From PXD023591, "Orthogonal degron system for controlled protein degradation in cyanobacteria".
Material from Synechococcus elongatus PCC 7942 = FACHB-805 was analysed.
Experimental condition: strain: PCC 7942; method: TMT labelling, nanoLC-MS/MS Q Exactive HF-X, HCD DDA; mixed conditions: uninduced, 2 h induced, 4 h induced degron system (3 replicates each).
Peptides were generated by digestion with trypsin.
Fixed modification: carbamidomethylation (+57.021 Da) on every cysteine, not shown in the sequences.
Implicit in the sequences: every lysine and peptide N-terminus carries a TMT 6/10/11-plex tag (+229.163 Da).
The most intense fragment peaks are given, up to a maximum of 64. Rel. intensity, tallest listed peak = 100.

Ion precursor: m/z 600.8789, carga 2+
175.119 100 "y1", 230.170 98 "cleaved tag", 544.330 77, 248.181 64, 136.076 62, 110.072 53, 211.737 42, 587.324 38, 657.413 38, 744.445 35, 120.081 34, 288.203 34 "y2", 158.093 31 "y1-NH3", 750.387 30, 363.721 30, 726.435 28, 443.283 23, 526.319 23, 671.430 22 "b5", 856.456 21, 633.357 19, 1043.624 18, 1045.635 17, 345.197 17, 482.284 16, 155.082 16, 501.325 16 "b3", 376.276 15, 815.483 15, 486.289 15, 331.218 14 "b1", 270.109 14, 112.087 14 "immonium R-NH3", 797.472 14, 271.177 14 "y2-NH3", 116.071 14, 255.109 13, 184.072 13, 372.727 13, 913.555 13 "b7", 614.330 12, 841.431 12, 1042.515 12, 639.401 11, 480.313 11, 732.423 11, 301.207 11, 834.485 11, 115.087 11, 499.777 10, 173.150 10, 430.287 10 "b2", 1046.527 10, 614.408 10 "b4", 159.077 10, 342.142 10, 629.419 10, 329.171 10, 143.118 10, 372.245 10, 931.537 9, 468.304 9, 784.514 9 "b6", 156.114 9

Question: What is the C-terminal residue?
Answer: Arginine, symbol R.

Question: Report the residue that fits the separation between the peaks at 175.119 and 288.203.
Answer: The spacing comes out at 113.084. That corresponds to leucine or isoleucine (L/I), residue mass 113.084.

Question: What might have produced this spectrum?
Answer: TVALGLELR
Confidence: 0.99
Not ruled out: -
Probable co-eluting peptide: DLEYYLR (2+), giving b3 at 587.324; y4 at 614.330; b4 at 750.387; y6 at 856.456